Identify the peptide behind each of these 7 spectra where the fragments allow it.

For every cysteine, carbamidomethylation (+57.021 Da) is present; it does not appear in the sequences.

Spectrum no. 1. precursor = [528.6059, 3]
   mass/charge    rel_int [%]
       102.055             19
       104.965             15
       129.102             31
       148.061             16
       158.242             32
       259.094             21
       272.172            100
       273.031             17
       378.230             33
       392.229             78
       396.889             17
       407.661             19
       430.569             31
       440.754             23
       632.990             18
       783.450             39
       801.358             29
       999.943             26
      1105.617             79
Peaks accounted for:
102.055 E immonium
148.061 y1
259.094 y2-H2O
392.229 b8 2+
440.754 b9 2+
783.450 b8
801.358 y7
1105.617 b11
Top hit: RKPSGTGVPPQTTEE (0.90)
Protein match: ATP-dependent RNA helicase SrmB (srmB, P21507)
Neutral mass: 1582.796 Da

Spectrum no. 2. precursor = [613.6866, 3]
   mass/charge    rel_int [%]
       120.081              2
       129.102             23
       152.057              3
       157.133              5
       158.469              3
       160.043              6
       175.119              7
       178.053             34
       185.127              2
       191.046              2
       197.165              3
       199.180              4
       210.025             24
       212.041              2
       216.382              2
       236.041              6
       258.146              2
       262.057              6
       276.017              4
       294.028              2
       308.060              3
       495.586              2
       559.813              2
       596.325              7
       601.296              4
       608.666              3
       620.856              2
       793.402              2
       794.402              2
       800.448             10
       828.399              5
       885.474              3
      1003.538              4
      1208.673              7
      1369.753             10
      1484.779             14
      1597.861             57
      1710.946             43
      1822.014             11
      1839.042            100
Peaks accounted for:
175.119 y1
620.856 y12 2+
1369.753 y13
1484.779 y14
1597.861 y15
1710.946 y16
1839.042 parent
Top hit: KLLDEGRAGENVGVLLR (0.90)
Protein match: Elongation factor Tu (tufA, P0A6N3)
Neutral mass: 1838.038 Da

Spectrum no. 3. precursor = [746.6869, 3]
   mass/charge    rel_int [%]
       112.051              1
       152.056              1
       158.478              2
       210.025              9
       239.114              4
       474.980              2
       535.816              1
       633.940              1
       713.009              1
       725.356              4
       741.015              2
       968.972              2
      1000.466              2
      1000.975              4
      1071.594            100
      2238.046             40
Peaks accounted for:
239.114 b2
713.009 y18 3+
725.356 parent-CH4SO 3+
741.015 parent-NH3 3+
1000.466 y17 2+
1000.975 y17 2+ 13C
2238.046 parent
Top hit: THEQTTAAERQTTFNDM[+15.9949]IK (0.60)
Neutral mass: 2237.039 Da

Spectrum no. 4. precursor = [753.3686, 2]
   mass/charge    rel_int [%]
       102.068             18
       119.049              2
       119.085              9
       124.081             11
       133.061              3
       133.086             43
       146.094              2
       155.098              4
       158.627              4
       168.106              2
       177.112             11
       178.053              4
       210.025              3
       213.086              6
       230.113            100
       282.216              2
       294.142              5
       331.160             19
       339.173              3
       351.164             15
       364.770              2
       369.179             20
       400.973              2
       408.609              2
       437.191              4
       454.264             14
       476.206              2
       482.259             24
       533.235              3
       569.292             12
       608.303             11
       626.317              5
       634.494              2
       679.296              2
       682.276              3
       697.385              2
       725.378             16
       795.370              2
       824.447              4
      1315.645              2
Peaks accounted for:
133.061 y1
213.086 y2-NH3
230.113 y2
294.142 b3-H2O
331.160 y3
351.164 b4-H2O
369.179 b4
454.264 a5
476.206 y4-H2O
482.259 b5
533.235 y5-H2O
569.292 b6
608.303 b7-H2O
626.317 b7
682.276 y6
697.385 a8
725.378 b8
824.447 b9
Top hit: [-17.0265]-QLSGLSGVVMGYTPN (0.99)
Protein match: Cell division protein DedD (dedD, P09549)
Neutral mass: 1504.723 Da

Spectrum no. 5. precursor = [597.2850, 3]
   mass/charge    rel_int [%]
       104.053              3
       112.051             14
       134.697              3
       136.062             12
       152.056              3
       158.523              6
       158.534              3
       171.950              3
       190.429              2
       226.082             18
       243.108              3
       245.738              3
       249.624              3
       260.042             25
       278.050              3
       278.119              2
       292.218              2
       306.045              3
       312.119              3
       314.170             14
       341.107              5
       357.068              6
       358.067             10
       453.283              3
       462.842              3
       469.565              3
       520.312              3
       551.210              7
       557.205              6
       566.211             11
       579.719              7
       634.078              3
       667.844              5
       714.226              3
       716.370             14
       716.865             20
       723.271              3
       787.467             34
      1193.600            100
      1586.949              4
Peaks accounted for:
104.053 M immonium
226.082 b2-H2O
341.107 b3-H2O
453.283 int PGIGK
520.312 y5
667.844 y13 2+
716.370 y14 2+
787.467 y8
Top hit: ENDPTNSMNPGIGKTSK (0.90)
Protein match: Quinone-dependent D-lactate dehydrogenase (dld, P06149)
Neutral mass: 1788.833 Da

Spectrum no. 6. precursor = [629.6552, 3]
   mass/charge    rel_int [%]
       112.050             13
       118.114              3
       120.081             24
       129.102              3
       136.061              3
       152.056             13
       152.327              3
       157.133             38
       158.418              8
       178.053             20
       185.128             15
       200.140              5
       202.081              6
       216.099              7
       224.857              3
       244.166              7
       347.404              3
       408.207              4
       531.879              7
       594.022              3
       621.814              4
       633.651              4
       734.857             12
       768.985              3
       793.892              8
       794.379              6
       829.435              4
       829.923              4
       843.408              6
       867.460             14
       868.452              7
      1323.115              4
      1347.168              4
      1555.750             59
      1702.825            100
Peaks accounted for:
120.081 F immonium
129.102 y1-H2O
157.133 a2
185.128 b2
202.081 int SGG
244.166 y2
734.857 y14 2+
843.408 y16-NH3 2+
867.460 y8
1555.750 y15
1702.825 y16
Top hit: ALFSGGEETKPTEQPAPK (0.90)
Protein match: Ribonuclease E (rne, P21513)
Neutral mass: 1885.944 Da

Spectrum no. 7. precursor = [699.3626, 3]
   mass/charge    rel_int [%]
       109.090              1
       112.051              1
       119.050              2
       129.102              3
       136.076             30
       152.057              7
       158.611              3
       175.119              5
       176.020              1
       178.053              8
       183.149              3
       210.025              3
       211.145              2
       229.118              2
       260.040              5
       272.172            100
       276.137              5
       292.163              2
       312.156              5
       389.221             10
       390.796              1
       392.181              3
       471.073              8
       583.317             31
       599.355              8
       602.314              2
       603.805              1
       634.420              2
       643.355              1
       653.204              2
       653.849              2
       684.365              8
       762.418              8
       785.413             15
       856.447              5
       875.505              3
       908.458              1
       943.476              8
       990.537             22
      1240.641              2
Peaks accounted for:
136.076 Y immonium
175.119 y1
183.149 int LP-CO
211.145 int LP
229.118 int LD
272.172 y2
276.137 b2
292.163 y5 2+
312.156 int PVD
389.221 b3
392.181 int YLD
583.317 y5
599.355 b5
602.314 int PIYLD
684.365 y6
762.418 b6
785.413 y7
856.447 y8
875.505 b7
943.476 y9
990.537 b8
1240.641 b10
Top hit: M[+15.9949]KLPIYLDYSATTPVDPR (0.99)
Protein match: Cysteine desulfurase IscS (iscS, P0A6B9)
Neutral mass: 2095.066 Da

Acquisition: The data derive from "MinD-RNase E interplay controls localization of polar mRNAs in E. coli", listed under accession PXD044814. The sample was prepared from Escherichia coli. Digestion was done with trypsin. For these measurements the instrument was Q Exactive Plus. The peak lists were processed by MaxQuant, which moves fragments of known charge to their 1+ m/z.